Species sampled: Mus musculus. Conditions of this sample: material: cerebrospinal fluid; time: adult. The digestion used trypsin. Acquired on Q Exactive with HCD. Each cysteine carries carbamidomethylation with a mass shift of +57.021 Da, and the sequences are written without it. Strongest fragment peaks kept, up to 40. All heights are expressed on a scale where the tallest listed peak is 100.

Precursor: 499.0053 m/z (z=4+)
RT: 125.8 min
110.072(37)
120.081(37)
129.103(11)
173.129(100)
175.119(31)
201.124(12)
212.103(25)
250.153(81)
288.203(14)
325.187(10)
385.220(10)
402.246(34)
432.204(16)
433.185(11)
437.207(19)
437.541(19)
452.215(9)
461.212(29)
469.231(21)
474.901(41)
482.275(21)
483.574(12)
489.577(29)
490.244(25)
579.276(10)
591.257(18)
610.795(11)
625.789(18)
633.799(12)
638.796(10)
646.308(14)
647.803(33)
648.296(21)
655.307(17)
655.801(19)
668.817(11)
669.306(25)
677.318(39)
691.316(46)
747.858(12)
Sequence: SLHTLFGDKLCAIPNLR plus a calcium ion in place of two protons (+37.947 Da), site not determined (tentative)
Peak annotations: 175.119 [y1], 288.203 [y2], 402.246 [y3], 250.153 [y4^2], 201.124 [b2], 655.801 [b11^2], 691.316 [b12^2], 461.212 [b12^3], 747.858 [b13^2], 385.220 [y3-NH3], 482.275 [y4-NH3], 610.795 [y10-NH3^2], 173.129 [a2], 212.103 [int. PN], 325.187 [int. IPN], 110.072 [H immonium], 120.081 [F immonium]